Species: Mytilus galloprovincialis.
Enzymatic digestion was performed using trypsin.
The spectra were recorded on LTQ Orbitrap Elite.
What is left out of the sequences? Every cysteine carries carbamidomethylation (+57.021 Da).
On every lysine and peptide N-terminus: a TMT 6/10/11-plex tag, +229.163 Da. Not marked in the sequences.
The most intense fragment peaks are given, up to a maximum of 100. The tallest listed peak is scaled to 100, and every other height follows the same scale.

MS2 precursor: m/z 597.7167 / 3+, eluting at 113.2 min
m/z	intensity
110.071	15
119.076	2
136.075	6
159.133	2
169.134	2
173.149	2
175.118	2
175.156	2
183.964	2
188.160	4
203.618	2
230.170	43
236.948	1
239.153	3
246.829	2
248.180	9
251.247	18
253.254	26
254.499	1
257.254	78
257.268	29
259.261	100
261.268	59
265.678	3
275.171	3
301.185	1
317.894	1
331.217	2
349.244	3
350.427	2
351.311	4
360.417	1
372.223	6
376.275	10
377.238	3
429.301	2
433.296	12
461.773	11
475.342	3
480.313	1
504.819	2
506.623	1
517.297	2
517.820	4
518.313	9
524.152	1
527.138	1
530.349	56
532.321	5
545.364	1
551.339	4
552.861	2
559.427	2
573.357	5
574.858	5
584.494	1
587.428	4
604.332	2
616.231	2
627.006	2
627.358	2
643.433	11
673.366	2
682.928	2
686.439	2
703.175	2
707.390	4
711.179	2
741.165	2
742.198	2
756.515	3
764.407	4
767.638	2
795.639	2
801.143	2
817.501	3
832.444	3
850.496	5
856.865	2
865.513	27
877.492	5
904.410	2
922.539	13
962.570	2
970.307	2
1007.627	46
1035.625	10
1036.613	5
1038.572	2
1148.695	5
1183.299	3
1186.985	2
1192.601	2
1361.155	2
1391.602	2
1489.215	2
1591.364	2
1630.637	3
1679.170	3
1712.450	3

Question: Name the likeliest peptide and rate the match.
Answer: KYDGIILPGK, 99%

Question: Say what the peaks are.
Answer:
136.075,Imm-Y
230.170,intact tag
265.678,y3^2
376.275,y1
433.296,y2
461.773,b4^2
518.313,b5^2
530.349,y3
559.427,a1
574.858,b6^2
587.428,b1
643.433,y4
756.515,y5
865.513,b3
922.539,b4
1007.627,a5
1035.625,b5
1148.695,b6

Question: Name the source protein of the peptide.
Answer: Large subunit ribosomal protein L11e (MGAL_10B041348, A0A8B6DFD0), residues 168 to 177.